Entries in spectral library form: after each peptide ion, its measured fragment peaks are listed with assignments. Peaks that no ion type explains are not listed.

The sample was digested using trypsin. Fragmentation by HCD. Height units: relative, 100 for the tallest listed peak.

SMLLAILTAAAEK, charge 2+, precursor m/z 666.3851
• 1113.69 → 12 = y11,
• 1000.61 → 43 = y10,
• 887.52 → 80 = y9,
• 816.48 → 52 = y8,
• 703.40 → 48 = y7,
• 629.37 → 10 = b6,
• 590.32 → 30 = y6,
• 516.28 → 18 = b5,
• 489.27 → 17 = y5,
• 445.25 → 15 = b4,
• 427.24 → 8 = b4-H2O,
• 418.23 → 21 = y4,
• 347.19 → 19 = y3,
• 332.16 → 69 = b3,
• 315.17 → 7 = TAAA internal,
• 298.21 → 18 = LLA internal,
• 258.15 → 8 = y2-H2O,
• 227.18 → 17 = LL internal,
• 219.08 → 100 = b2,
• 199.18 → 22 = LL-CO internal,
• 191.09 → 58 = a2,
• 185.13 → 9 = LA internal,
• 147.11 → 10 = y1,
• 143.08 → 38 = AA internal
Confidence in the match: 0.99